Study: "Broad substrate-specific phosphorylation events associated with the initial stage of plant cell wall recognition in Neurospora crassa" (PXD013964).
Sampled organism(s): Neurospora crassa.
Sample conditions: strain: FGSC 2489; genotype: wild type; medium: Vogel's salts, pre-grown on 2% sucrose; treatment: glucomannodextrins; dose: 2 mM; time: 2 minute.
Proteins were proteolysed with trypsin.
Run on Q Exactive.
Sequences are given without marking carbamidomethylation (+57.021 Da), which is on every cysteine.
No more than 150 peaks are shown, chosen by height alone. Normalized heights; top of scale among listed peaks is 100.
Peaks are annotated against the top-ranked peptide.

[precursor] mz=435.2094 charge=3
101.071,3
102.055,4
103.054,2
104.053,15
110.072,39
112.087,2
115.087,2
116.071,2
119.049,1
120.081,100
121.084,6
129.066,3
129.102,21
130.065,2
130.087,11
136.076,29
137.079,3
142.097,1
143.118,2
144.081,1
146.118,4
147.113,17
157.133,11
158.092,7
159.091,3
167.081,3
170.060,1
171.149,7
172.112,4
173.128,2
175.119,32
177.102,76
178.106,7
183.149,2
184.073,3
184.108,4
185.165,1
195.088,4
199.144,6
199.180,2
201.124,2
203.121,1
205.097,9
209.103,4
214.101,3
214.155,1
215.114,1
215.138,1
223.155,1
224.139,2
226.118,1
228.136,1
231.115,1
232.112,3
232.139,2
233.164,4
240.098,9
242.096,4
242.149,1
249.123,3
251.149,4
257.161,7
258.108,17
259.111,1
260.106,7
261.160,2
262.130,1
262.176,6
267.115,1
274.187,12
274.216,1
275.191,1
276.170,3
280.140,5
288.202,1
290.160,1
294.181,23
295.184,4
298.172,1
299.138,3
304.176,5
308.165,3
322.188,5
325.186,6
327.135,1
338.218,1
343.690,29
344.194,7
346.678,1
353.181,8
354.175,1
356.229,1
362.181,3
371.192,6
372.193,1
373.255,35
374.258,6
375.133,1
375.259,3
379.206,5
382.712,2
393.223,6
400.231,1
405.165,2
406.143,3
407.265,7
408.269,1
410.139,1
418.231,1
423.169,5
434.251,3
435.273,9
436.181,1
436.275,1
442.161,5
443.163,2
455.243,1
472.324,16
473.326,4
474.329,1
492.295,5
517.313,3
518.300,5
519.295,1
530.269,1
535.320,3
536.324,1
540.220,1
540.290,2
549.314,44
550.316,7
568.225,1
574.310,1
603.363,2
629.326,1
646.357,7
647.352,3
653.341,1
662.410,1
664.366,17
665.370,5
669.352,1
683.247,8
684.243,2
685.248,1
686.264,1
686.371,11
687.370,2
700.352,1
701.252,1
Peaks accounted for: 175.119 y1 | 274.187 y2 | 373.255 y3 | 472.324 y4 | 603.363 y5 | 260.106 b2 | 423.169 b3 | 701.252 b5 | 158.092 y1-NH3 | 257.161 y2-NH3 | 356.229 y3-NH3 | 242.096 b2-H2O | 406.143 b3-NH3 | 568.225 b4-H2O | 683.247 b5-H2O | 101.071 a1 | 232.112 a2 | 410.139 internal YDM | 442.161 internal YYD | 104.053 imm. M | 112.087 imm. R-NH3 | 136.076 imm. Y | 137.079 imm. Y isotope | 275.191 y2 isotope | 374.258 y3 isotope | 375.259 y3 2nd isotope | 443.163 internal YYD isotope | 473.326 y4 isotope | 474.329 y4 2nd isotope
Best hit: QMYYDMVVVR
Confidence in the match: near certain
Mods: none
Monoisotopic mass: 1302.6101 Da
Error: -2.8 ppm
Share of listed intensity explained: 23%
Backbone bonds with an ion: 7 of 9
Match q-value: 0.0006
Protein's organism: Neurospora crassa
Order taken from the database: Q1-M2, Y4-D5